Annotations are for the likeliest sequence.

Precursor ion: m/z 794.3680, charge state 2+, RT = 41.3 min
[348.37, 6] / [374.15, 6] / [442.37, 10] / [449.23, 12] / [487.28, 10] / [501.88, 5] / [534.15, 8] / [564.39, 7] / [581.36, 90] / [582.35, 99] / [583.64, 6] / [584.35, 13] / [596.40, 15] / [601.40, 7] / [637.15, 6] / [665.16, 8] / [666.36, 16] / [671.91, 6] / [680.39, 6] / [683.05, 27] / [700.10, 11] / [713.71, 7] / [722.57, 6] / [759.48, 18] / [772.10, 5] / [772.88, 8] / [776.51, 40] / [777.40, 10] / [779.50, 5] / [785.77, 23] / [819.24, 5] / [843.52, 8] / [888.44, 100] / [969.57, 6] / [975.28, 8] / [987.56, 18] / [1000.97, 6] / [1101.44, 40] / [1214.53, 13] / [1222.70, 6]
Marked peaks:
y4 348.37
y5 449.23
y6 596.40
y7 759.48
y8 888.44
y9 987.56
y10 1101.44
y11 1214.53
y12^2 665.16
y13^2 722.57
b4 374.15
b5 487.28
b6 601.40
y9-H2O 969.57
b6-NH3 584.35
b9-NH3 975.28
b11-H2O 1222.70
Matches:
* SGNN(deam)LNVEYFTSGGK: low
* SGN(deam)NLNVEYFTSGGK: low
Positional isomers that this scan does not fully resolve.

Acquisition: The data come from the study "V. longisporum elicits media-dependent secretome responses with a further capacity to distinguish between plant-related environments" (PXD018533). Taxon: Verticillium longisporum. Recorded for this sample: strain: Vl43; material: culture supernatant (exoproteome); medium: simulated xylem medium; time: 4 days in test medium after 4 days pre-culture. The peptides come from proteins digested with trypsin. The mass spectrometer used was LTQ Orbitrap Velos, with CID as the fragmentation method. The fragment scans are low resolution (about ±0.5 m/z).